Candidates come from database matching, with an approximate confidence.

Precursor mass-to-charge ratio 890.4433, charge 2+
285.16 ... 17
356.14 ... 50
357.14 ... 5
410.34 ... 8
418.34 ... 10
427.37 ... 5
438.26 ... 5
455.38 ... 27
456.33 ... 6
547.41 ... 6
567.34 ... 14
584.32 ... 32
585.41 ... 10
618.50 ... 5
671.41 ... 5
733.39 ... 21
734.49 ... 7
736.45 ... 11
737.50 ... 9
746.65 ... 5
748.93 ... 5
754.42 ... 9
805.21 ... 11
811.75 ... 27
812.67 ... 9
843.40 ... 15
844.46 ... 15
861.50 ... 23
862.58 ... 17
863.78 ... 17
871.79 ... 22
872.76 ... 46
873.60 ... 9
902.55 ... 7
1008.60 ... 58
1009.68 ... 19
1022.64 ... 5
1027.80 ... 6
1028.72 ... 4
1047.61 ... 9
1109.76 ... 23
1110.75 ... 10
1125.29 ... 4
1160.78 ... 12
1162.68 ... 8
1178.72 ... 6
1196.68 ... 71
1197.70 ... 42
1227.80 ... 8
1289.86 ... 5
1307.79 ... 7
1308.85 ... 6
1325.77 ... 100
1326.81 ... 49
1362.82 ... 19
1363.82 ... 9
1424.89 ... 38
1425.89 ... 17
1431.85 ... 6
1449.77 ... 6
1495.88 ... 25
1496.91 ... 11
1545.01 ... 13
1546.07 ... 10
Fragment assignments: y(4) 418.34, y(5) +E 547.41, y(6) +A 618.50, y(7) +D 733.39, y(8) +Q 861.50, y(9) +F 1008.60, y(10) +T 1109.76, y(11) +S 1196.68, y(12) +E 1325.77, y(13) +V 1424.89, y(14) +A 1495.88, b(2) +[+57.0215]-LN 285.16, b(3) +A 356.14, b(4) +V 455.38, b(5) +E 584.32, b(6) +S 671.41, b(9) +TFQ 1047.61, b(10) +D 1162.68, b(12) +AE 1362.82, b(13) +S 1449.77, y(11)-H2O 1178.72, y(12)-H2O 1307.79, b(4)-NH3 438.26, b(5)-NH3 567.34, b(7)-H2O 754.42, b(8)-NH3 902.55, b(13)-H2O 1431.85, a(4) 427.37, b(3) isotope 357.14, b(4) isotope 456.33, b(5) isotope 585.41, y(7) isotope 734.49, y(9) isotope 1009.68, y(10) isotope 1110.75, y(11) isotope 1197.70, y(12)-H2O isotope 1308.85, y(12) isotope 1326.81, b(12) isotope 1363.82, y(13) isotope 1425.89, y(14) isotope 1496.91
Candidate: [+57.0215]-LNAVESTFQDAESIAK
Chance of being right: 85%
Bond coverage: 12 of 15
Stretches of unproven order: L1-N2, I14-K16

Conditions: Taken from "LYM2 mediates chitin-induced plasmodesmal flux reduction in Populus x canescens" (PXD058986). Species: Populus tremula x Populus alba. Digestion enzyme: trypsin. Which instrument? LTQ Orbitrap Velos. Fragment masses are of low resolution, good to about 0.5 m/z.